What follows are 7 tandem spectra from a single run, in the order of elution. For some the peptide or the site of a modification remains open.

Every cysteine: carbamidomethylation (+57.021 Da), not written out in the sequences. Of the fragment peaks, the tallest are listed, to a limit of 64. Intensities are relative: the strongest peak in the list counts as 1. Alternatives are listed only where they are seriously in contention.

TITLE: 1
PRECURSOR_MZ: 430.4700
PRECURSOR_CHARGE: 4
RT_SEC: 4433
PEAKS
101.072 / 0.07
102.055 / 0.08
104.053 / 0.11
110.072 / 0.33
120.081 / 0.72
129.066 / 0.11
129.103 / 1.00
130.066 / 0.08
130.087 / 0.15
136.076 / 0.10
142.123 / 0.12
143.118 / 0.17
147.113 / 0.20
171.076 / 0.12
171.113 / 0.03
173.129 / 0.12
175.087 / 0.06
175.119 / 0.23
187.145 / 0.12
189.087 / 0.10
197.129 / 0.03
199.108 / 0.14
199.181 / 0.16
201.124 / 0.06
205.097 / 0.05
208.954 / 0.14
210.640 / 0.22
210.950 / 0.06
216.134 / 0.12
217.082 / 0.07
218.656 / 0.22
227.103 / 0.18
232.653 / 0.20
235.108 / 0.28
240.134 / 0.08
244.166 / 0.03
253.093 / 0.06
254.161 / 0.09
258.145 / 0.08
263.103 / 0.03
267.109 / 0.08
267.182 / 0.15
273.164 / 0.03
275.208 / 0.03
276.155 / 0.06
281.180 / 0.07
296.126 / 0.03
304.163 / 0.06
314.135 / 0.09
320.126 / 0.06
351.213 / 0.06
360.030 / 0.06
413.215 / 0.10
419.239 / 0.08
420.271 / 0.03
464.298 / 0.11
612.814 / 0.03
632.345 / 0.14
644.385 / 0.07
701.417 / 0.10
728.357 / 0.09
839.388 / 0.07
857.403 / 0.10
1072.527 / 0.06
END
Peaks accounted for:
- y1 +K, 147.113
- y2 +E, 276.155
- y3 +H, 413.215
- y6 +SID, 728.357
- y7 +E, 857.403
- y9 +SK, 1072.527
- y1-H2O, 129.103
- y1-NH3, 130.087
- y2-H2O, 258.145
- y7-H2O, 839.388
- y11-H2O^2+, 612.814
- b2-H2O, 197.129
- a2, 187.145
- internal-DFG, 320.126
- Imm-E, 102.055
- Imm-H, 110.072
- Imm-F, 120.081
Putative peptide: LTDFGLSKESIDHEK (0.90)
PTMs: none
Species: Homo sapiens
Observed mass: 1717.851 Da
Stretches of unproven order: L1-L6, S7-K8, S10-D12

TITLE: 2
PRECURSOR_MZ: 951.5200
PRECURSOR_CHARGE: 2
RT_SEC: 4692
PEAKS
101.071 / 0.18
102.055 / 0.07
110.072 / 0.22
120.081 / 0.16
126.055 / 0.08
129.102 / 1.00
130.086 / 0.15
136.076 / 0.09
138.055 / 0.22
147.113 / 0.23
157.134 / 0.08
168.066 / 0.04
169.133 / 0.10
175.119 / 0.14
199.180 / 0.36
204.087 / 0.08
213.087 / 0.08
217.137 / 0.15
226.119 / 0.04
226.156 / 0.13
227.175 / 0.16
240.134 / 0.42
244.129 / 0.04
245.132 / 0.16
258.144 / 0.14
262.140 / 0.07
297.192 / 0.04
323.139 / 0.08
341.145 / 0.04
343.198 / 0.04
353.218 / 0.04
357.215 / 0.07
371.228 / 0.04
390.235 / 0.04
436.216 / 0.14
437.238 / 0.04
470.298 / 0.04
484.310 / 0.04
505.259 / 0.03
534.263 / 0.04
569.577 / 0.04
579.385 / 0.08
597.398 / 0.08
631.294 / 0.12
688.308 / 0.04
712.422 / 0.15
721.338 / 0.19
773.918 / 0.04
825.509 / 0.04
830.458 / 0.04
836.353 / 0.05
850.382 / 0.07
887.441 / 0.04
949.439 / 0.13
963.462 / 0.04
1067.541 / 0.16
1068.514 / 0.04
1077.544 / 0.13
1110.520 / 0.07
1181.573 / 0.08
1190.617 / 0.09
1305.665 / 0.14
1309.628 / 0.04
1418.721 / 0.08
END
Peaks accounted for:
- y1 +K, 147.113
- y2 +D, 262.140
- y3 +K, 390.235
- y4 +D, 505.259
- y6 +SE, 721.338
- y7 +D, 836.353
- y8 +L, 949.439
- y9 +K, 1077.544
- y10 +I, 1190.617
- y11 +D, 1305.665
- y12 +L, 1418.721
- y13^2+ +K, 773.918
- b2 +LI, 227.175
- b4 +EK, 484.310
- b5 +L, 597.398
- b6 +D, 712.422
- b7 +I, 825.509
- y1-H2O, 129.102
- y1-NH3, 130.086
- y2-H2O, 244.129
- b5-H2O, 579.385
- a2, 199.180
- internal-IEK-H2O, 353.218
- internal-KLD, 357.215
- internal-IEK, 371.228
- internal-KLDI, 470.298
- Imm-E, 102.055
Putative peptide: LIEKLDIKLDSEDKDK (0.90)
PTMs: none
Species: Homo sapiens
Observed mass: 1901.025 Da
Stretches of unproven order: S11-E12

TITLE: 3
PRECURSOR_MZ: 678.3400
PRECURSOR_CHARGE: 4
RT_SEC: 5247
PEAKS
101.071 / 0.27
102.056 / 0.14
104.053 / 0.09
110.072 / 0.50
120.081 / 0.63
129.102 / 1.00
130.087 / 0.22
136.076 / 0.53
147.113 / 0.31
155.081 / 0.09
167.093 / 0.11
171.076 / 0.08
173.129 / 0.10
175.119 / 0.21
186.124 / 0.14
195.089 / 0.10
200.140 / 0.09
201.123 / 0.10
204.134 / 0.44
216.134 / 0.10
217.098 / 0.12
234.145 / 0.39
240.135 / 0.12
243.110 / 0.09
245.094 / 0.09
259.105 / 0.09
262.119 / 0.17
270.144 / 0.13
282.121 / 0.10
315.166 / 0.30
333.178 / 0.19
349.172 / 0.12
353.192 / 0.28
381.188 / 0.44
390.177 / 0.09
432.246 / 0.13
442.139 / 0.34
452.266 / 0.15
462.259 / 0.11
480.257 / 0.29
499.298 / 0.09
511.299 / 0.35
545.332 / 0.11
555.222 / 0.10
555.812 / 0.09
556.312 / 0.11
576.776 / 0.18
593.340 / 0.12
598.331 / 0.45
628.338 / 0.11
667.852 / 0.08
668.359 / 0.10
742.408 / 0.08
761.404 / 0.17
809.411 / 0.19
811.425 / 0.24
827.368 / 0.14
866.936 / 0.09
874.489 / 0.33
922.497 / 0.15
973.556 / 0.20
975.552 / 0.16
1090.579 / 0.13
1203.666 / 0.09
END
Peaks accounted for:
- y1 +K, 147.113
- y2 +S, 234.145
- y3 +D, 349.172
- y4 +L, 462.259
- y8, 975.552
- y9 +D, 1090.579
- y10 +L, 1203.666
- y11^2+ +M, 667.852
- y14^2+ +STV, 811.425
- b2 +FN, 262.119
- b3 +Q, 390.177
- y1-H2O, 129.102
- y1-NH3, 130.087
- y2-H2O, 216.134
- y15-NH3^2+, 866.936
- b2-NH3, 245.094
- Imm-Q, 101.071
- Imm-E, 102.056
- Imm-M, 104.053
- Imm-F, 120.081
- y11^2+ isotope, 668.359
Putative peptide: FNQAQSGN[+0.9840]IQSTVMLDKQKELDSK (0.35); or FNQAQ[+0.9840]SGNIQSTVMLDKQKELDSK (0.25); or FNQAQSGNIQ[+0.9840]STVMLDKQKELDSK (0.20); or FNQAQSGNIQSTVMLDKQKELDSK at M+1 (0.05)
Species: Homo sapiens
Observed mass: 2709.331 Da

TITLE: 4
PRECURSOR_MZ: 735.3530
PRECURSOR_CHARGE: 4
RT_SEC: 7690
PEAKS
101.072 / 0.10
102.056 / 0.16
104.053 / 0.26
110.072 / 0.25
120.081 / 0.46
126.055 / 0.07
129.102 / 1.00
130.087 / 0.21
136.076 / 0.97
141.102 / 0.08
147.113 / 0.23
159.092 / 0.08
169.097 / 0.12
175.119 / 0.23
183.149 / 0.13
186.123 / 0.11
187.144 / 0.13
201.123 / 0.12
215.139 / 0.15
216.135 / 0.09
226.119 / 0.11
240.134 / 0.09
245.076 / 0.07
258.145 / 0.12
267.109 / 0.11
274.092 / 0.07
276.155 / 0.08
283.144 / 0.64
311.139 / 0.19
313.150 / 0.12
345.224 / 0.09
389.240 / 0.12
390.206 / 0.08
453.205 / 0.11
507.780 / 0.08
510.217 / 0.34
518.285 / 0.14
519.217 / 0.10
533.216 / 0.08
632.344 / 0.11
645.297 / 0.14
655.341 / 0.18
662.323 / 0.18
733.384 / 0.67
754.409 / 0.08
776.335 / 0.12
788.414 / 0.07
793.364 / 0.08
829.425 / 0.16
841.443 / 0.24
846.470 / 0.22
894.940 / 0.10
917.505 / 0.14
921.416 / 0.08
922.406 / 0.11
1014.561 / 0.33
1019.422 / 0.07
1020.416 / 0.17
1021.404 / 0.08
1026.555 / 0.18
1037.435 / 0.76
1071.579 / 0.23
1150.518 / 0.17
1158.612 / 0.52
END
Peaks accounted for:
- y1 +K, 147.113
- y2 +E, 276.155
- y3 +L, 389.240
- y4 +E, 518.285
- y5 +H, 655.341
- y6 +V, 754.409
- y7 +S, 841.443
- y9 +GK, 1026.555
- y15^2+, 829.425
- y16^2+ +M, 894.940
- b5, 662.323
- b6 +M, 793.364
- b7 +E, 922.406
- b8 +D, 1037.435
- b8^2+, 519.217
- b9 +L, 1150.518
- y1-H2O, 129.102
- y1-NH3, 130.087
- y2-H2O, 258.145
- y13-H2O^2+, 733.384
- b5-NH3, 645.297
- b6-NH3, 776.335
- b8-H2O, 1019.422
- b8-NH3, 1020.416
- b8-H2O^2+, 510.217
- a1, 101.072
- internal-GK, 186.123
- internal-SK, 216.135
- internal-ED, 245.076
- internal-HE, 267.109
- internal-SVHE, 453.205
- Imm-E, 102.056
- Imm-M, 104.053
- Imm-H, 110.072
- Imm-F, 120.081
Putative peptide: QFRTEMEDLMSSKDDVGKSVHELEK (0.99)
PTMs: none
Species: Homo sapiens
Observed mass: 2937.383 Da
Stretches of unproven order: Q1-E5, S11-V16, G17-K18

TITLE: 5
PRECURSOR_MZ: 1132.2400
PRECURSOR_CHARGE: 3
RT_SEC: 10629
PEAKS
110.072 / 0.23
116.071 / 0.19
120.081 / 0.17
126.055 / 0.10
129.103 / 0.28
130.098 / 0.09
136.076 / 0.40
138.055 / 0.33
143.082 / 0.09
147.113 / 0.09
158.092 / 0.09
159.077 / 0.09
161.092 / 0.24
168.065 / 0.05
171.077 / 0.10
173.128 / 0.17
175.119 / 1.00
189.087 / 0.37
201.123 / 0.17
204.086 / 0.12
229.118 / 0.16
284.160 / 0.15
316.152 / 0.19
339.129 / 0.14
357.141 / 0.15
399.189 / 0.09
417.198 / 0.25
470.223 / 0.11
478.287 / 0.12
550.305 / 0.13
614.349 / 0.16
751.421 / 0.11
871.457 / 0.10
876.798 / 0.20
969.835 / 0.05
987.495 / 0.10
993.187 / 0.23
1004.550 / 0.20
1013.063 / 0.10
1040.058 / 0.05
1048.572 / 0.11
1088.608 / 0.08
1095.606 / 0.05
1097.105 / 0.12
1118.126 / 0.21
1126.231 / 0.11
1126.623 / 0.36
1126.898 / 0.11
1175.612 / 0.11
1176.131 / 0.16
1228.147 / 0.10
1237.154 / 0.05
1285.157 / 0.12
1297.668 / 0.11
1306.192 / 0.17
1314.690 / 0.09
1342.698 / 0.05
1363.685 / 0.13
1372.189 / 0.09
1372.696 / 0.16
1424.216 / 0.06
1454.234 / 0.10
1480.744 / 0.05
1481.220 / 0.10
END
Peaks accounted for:
- y1 +R, 175.119
- y3 +FR, 478.287
- y8^2+, 550.305
- y9^2+ +K, 614.349
- y16^2+, 1013.063
- y18^2+ +NI, 1126.623
- y22^2+, 1372.696
- y23^2+ +Y, 1454.234
- b2 +TS, 189.087
- b4 +ID, 417.198
- y1-NH3, 158.092
- y16-NH3^2+, 1004.550
- y18-NH3^2+, 1118.126
- y19-NH3^2+, 1175.612
- y21-H2O^2+, 1306.192
- y22-H2O^2+, 1363.685
- y24-H2O^2+, 1480.744
- y24-NH3^2+, 1481.220
- b2-H2O, 171.077
- b3-H2O, 284.160
- b4-H2O, 399.189
- b5-H2O, 470.223
- a2, 161.092
- prec-H2O^3+, 1126.231
- internal-SI-CO, 173.128
- internal-SI, 201.123
- internal-ID, 229.118
- internal-SID, 316.152
- Imm-H, 110.072
- Imm-F, 120.081
- Imm-Y, 136.076
Putative peptide: TSIDAYDN[+0.9840]FDNISLAQRLEKHELIEFRR (0.75); or TSIDAYDNFDN[+0.9840]ISLAQRLEKHELIEFRR (0.05); or TSIDAYDNFDNISLAQRLEKHELIEFRR at M+1 (0.05)
Species: Homo sapiens
Observed mass: 3393.698 Da

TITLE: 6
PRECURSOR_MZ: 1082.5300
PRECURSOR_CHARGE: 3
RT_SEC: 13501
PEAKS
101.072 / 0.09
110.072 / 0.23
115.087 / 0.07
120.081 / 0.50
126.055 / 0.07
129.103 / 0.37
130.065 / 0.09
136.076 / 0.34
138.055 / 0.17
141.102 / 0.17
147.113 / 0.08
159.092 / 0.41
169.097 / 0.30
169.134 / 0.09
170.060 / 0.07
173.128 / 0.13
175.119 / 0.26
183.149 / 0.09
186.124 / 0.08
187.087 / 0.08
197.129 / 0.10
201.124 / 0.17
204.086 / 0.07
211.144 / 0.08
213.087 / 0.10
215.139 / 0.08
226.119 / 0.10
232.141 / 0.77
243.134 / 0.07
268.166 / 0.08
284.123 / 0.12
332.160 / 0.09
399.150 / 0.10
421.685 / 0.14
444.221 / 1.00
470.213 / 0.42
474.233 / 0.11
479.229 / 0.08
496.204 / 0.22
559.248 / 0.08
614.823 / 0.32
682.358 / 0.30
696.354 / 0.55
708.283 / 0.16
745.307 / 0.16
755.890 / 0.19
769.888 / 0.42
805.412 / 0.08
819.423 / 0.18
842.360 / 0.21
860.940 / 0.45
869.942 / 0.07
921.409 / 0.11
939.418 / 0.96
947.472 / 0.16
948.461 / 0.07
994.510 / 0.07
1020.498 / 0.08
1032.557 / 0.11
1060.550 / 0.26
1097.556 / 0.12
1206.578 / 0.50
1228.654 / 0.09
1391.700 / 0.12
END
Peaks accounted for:
- y1 +R, 175.119
- y2 +G, 232.141
- y4 +PD, 444.221
- y5 +D, 559.248
- y7 +GE, 745.307
- y8 +P, 842.360
- y8^2+, 421.685
- y9 +P, 939.418
- y9^2+, 470.213
- y12 +PAV, 1206.578
- b7, 947.472
- b7^2+, 474.233
- b8 +I, 1060.550
- b10^2+ +PA, 614.823
- b11 +Y, 1391.700
- b11^2+, 696.354
- b12^2+ +F, 769.888
- b13^2+ +V, 819.423
- b14^2+ +T, 869.942
- y9-H2O, 921.409
- b14-H2O^2+, 860.940
- a2, 197.129
- a8, 1032.557
- internal-PA-CO, 141.102
- internal-PA, 169.097
- internal-VT-CO, 173.128
- internal-IP-CO, 183.149
- internal-VT, 201.124
- internal-IP, 211.144
- internal-DP, 213.087
- internal-PAV, 268.166
- internal-DPA, 284.123
- internal-PAY, 332.160
- internal-PGED, 399.150
- internal-PAYF, 479.229
- internal-PPGED, 496.204
- Imm-Q, 101.072
- Imm-H, 110.072
- Imm-F, 120.081
- Imm-Y, 136.076
- Imm-W, 159.092
Putative peptide: [-17.0265]-QLWWGHRIPAYFVTVSDPAVPPGEDPDGR (0.99)
PTMs: cyclisation to pyroglutamate on the N-terminus
Species: Homo sapiens
Observed mass: 3244.568 Da
Stretches of unproven order: Q1-R7, P9-A10, V15-D17, P18-V20, G23-E24, P26-D27

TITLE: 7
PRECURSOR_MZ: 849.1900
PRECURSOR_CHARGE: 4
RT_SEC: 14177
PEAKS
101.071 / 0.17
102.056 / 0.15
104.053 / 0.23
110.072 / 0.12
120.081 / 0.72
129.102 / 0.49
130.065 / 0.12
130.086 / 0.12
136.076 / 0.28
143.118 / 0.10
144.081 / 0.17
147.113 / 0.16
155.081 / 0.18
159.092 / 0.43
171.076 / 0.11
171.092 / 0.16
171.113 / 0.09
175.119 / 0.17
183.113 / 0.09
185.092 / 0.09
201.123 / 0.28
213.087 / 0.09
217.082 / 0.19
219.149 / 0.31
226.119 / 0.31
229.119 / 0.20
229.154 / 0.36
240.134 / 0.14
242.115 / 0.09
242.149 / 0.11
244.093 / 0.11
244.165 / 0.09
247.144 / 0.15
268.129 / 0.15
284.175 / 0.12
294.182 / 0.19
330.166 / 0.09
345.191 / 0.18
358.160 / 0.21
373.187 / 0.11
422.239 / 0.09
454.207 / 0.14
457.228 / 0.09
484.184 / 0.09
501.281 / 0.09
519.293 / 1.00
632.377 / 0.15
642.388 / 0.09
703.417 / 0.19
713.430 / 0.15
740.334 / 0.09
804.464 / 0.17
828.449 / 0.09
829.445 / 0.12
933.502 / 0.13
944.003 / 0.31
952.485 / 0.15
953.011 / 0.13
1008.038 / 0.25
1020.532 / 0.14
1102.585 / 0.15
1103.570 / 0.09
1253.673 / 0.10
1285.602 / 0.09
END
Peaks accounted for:
- y1 +K, 147.113
- y2 +F, 294.182
- y3^2+ +A, 183.113
- y4 +G, 422.239
- y5 +P, 519.293
- y6 +L, 632.377
- y7 +A, 703.417
- y8 +T, 804.464
- y9 +E, 933.502
- y10 +S, 1020.532
- b2 +FV, 247.144
- b16^2+, 944.003
- b17^2+ +Q, 1008.038
- y1-H2O, 129.102
- y1-NH3, 130.086
- a2, 219.149
- internal-IG-CO, 143.118
- internal-PG, 155.081
- internal-IG, 171.113
- internal-LD-CO, 201.123
- internal-SE, 217.082
- internal-PGA, 226.119
- internal-LD, 229.119
- internal-DQ, 244.093
- internal-SEL, 330.166
- internal-PGAF, 373.187
- Imm-Q, 101.071
- Imm-E, 102.056
- Imm-M, 104.053
- Imm-F, 120.081
- Imm-W, 159.092
Putative peptide: FVSELWKDVDRIIGLDQVAGMSETALPGAFK at M+1 (0.70); or FVSELWKDVDRIIGLDQ[+0.9840]VAGMSETALPGAFK (0.20)
Species: Homo sapiens
Observed mass: 3392.731 Da (M+1 peak)

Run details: The sample under study is from Homo sapiens. Experimental condition: material: peripheral blood mononuclear cells; treatment: untreated control; extract: cytoplasmic proteins; method: LC-MS/MS, Q Exactive. The digesting enzyme was trypsin. The fragmentation method was HCD.